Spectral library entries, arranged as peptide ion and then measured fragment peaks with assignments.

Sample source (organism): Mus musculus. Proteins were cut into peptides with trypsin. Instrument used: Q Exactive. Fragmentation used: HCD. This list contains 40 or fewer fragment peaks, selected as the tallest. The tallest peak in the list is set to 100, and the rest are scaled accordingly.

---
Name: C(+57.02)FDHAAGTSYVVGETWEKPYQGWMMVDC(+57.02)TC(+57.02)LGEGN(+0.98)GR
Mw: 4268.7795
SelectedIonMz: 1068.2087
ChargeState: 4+
mass_to_charge: [130.066, 132.081, 136.076, 159.092, 204.087, 232.141, 244.109, 263.090, 347.169, 389.183, 393.251, 404.190, 421.246, 533.235, 589.271, 590.255, 605.257, 631.232, 702.271, 703.347, 760.379, 863.366, 891.426, 947.371, 964.417, 1092.422, 1093.433, 1110.444, 1124.450, 1209.510, 1239.478, 1243.055, 1308.582, 1309.566, 1338.555, 1400.731, 1401.703, 1469.582, 1494.647, 1910.828]
y: [20.6, 11.3, 24.7, 100.0, 9.9, 90.2, 13.0, 11.0, 15.1, 17.6, 16.5, 50.7, 19.8, 18.6, 15.0, 78.5, 10.2, 11.0, 13.4, 25.4, 10.7, 29.7, 11.8, 10.2, 27.8, 11.2, 11.3, 23.8, 29.4, 44.2, 72.8, 12.4, 40.3, 18.3, 35.9, 21.6, 11.4, 22.5, 21.2, 13.8]
ion: [null, null, "Imm-Y", "Imm-W", null, "y2", "int GW", "int MM", "y3", "int PYQ", null, "y4", null, "y5", null, "y6", "b11^2", "b5", "b6", "y7", null, "y8", null, "b9", "y9", "b10-H2O", "b10-H2O 13C", "b10", "y10", "b11", "y11", null, "b12", null, "y12", null, null, "y13", "b14", "b17"]
How sure: very strong, 99%